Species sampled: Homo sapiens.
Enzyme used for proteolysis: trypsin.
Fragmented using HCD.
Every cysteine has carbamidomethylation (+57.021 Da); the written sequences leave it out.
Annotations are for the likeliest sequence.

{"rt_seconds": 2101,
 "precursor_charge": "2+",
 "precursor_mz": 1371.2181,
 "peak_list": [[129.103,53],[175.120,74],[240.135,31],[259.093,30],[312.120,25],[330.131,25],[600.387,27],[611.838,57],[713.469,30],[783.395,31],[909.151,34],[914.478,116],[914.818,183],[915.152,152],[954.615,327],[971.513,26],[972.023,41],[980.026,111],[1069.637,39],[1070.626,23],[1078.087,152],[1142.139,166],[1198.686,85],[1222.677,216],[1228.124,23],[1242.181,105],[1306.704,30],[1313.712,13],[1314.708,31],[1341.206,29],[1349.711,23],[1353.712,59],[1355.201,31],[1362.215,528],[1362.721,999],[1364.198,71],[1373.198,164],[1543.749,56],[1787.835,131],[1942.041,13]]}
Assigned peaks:
* 175.120 = y1 +R
* 600.387 = y5
* 713.469 = y6 +L
* 954.615 = y8 +LQ
* 1069.637 = y9 +D
* 1198.686 = y10 +E
* 1313.712 = y11 +D
* 980.026 = y17^2
* 1078.087 = y19^2 +PV
* 1142.139 = y20^2 +K
* 1242.181 = y22^2 +AE
* 1306.704 = y23^2 +E
* 259.093 = b2 +EE
* 330.131 = b3 +A
* 783.395 = b7
* 1543.749 = b14
* 1787.835 = b16 +ED
* 1942.041 = y17-NH3
* 971.513 = y17-NH3^2
* 312.120 = b3-H2O
* 1362.215 = prec-H2O^2
* 1362.721 = prec-NH3^2
* 972.023 = y17-NH3^2 M+1
Sequence: EEAEKPVPPASHRDEDLQLQLALR (secure)
Chemical formula: C118H193N35O40
Theoretical neutral mass: 2740.4144 Da
Precursor error: +2.6 ppm
Matched intensity: 70%
Cleavages seen: 13 of 23
From protein: Epsin-3 (EPN3, Q9H201)
Protein positions: 223-246
Species: Homo sapiens
Neutral mass: 2740.422 Da